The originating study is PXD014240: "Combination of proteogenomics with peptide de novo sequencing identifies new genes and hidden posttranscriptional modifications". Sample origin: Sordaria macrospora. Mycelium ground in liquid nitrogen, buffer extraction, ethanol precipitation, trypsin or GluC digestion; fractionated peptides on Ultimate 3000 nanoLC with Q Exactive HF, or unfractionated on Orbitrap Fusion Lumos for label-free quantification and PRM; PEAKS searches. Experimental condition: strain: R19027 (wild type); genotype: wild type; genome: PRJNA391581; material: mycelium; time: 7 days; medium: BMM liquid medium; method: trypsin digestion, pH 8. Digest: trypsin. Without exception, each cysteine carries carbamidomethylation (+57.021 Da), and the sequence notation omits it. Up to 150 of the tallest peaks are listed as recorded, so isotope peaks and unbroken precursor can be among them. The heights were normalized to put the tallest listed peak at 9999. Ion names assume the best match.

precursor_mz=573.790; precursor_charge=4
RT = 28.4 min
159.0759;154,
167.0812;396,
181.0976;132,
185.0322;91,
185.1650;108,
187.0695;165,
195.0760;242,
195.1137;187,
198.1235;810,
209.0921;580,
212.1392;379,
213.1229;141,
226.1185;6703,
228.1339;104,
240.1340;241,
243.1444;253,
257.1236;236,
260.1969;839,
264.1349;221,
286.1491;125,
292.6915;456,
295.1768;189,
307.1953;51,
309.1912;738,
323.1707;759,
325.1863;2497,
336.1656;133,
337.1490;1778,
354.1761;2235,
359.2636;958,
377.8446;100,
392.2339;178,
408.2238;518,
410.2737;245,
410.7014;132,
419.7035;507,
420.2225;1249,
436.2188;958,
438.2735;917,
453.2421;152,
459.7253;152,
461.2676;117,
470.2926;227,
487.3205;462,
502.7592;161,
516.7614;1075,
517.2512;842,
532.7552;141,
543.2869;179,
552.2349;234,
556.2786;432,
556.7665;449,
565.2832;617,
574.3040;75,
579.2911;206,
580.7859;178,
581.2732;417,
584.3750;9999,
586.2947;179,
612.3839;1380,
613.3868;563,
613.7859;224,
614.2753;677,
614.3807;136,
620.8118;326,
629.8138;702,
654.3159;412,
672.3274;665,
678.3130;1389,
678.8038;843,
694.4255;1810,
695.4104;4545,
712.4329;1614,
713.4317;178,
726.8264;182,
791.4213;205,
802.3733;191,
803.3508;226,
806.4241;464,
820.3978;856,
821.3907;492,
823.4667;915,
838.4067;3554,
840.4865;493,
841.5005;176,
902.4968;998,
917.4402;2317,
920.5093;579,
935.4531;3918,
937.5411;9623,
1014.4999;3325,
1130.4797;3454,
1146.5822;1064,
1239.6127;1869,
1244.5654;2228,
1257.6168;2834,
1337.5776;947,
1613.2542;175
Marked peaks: 260.20: y2, 359.26: y3, 487.32: y4, 584.38: y5, 292.69: y5++, 712.43: y6, 840.49: y7, 937.54: y8, 543.29: b4, 672.33: b5, 1130.48: b9, 614.28: b10++, 726.83: b12++, 470.29: y4-NH3, 695.41: y6-NH3, 823.47: y7-NH3, 920.51: y8-NH3, 240.13: b2-H2O, 654.32: b5-H2O, 838.41: b7-H3PO4, 419.70: b7-H3PO4++, 935.45: b8-H3PO4, 516.76: b9-H3PO4++, 565.28: b10-H3PO4++, 1257.62: b11-H3PO4, 1337.58: b11-H2O, 195.11: internal PP, 198.12: internal PQ-CO, 226.12: internal PQ, 228.13: internal QV, 257.12: internal QQ, 286.15: internal ER, 323.17: internal PPQ, 325.19: internal PQV, 354.18: internal QPQ, 420.22: internal PPPQ, 453.24: internal QPQV, 713.43: y6 isotope
Assignment: EKEREPS[+79.9663]PPPQPQQPQVIK
Match confidence: very high, 98%
PTMs: phosphorylation on S7 | Chemical formula: C97H159N28O34P | Calculated monoisotopic mass: 2291.1311 Da | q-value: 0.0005 | Species: Sordaria macrospora | Measured neutral mass: 2291.131 Da